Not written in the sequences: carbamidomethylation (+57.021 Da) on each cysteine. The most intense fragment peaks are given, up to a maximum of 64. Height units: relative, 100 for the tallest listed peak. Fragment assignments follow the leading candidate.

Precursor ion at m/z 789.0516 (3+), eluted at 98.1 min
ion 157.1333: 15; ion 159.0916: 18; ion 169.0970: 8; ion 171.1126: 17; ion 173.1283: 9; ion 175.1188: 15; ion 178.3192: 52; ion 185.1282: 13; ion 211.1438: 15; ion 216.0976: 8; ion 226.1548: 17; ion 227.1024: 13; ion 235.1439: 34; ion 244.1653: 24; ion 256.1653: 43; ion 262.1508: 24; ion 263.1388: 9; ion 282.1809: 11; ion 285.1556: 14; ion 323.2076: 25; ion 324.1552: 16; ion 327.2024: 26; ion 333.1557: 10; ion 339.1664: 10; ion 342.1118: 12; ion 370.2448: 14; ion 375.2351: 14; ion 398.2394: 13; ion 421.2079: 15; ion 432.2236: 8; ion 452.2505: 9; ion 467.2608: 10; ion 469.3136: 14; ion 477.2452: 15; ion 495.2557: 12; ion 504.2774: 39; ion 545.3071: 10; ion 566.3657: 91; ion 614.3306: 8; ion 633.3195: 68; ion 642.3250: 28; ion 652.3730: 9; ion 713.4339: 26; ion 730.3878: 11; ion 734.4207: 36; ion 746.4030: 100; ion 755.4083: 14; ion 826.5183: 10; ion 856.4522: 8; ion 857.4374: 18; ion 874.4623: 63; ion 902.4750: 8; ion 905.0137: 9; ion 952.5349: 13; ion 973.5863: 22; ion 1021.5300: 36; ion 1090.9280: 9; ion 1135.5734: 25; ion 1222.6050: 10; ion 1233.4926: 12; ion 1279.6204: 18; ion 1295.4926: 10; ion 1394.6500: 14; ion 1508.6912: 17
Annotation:
  175.12 y(1) +R
  262.15 y(2) +S
  375.24 y(3) +I
  504.28 y(4) +E
  633.32 y(5) +E
  746.40 y(6) +L
  874.46 y(7) +Q
  1021.53 y(8) +F
  1135.57 y(9) +N
  1222.61 y(10) +S
  1279.62 y(11) +G
  256.17 b(3) +AAL
  327.20 b(4) +A
  398.24 b(5) +A
  545.31 b(6) +F
  730.39 b(8) +NA
  856.45 y(7)-H2O
  857.44 y(7)-NH3
  642.33 b(7)-NH3
  370.24 a(5)
  157.13 int(AL-CO)
  185.13 int(AL)
  333.16 int(AFN)
ID: AALAAFNAQNNGSNFQLEEISR
How sure: 90%
Modified residues: none
Molecular formula: C101H157N31O35
Theoretical neutral mass: 2364.1458 Da
Precursor error: -5.4 ppm
Cleavages seen: 16 of 21
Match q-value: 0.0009
From protein: Alpha-2-HS-glycoprotein (AHSG, P02765)
Protein's organism: Homo sapiens
Order not shown by the fragments: A1-L3, N7-A8, Q9-N11

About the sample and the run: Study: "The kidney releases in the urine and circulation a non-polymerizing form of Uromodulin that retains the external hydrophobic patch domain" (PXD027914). The analysed material came from Homo sapiens. Conditions of this sample: method: Orbitrap Fusion Lumos, trypsin digest, EThcD. The protease here was trypsin. Precursor fragmentation: HCD.